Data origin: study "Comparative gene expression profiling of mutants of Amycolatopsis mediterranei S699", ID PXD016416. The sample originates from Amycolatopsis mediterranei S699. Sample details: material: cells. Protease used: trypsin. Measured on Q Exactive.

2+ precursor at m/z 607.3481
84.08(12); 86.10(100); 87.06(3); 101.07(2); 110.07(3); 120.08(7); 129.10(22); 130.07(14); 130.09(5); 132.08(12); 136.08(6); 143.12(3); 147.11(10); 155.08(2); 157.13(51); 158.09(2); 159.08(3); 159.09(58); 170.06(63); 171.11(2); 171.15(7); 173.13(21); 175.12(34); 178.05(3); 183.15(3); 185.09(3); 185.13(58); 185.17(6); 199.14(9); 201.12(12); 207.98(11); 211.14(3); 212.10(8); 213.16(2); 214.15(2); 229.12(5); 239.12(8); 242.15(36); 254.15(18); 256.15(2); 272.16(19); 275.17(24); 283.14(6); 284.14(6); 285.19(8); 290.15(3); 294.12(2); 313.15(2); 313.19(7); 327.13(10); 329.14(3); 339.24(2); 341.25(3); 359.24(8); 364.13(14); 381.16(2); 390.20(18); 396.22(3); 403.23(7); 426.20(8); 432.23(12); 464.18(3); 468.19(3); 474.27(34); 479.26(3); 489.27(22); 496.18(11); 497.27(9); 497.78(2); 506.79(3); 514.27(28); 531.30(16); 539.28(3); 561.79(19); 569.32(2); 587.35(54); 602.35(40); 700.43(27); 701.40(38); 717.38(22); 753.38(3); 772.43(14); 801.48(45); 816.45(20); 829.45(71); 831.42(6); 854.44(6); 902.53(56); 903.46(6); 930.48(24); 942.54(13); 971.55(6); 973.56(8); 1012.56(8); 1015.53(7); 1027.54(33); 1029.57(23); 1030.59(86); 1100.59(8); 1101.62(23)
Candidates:
* LASLGANIDAIR, probability 99%
Modified residues: none | Chemical formula: C52H92N16O17 | Calculated mass: 1212.6826 Da | Precursor mass error: -0.8 ppm | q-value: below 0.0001 | Organism: Amycolatopsis mediterranei | Order not fixed by the main ion series: A6-N7, A10-I11
Assigned peaks: L/I immonium 86.10, y_8 829.45, b_2 185.13, y_5 587.35, a_2 157.13, internal LGA 242.15, y_1 175.12, y_4 474.27, y_10 1029.57, b_3 272.16, b_3-H2O 254.15, y_7 772.43, y_9 942.54, y_3 359.24, y_11 1100.59, N immonium 87.06, y_1-NH3 158.09
Probable second peptide in the scan: WPNDVLVDGAK, 2+, precursor 607.32. Ions: y_1 147.11, y_3 275.17, b_2 284.14, y_4 390.20, y_5 489.27, y_6 602.35, y_8 816.45, y_9 930.48, y_10 1027.54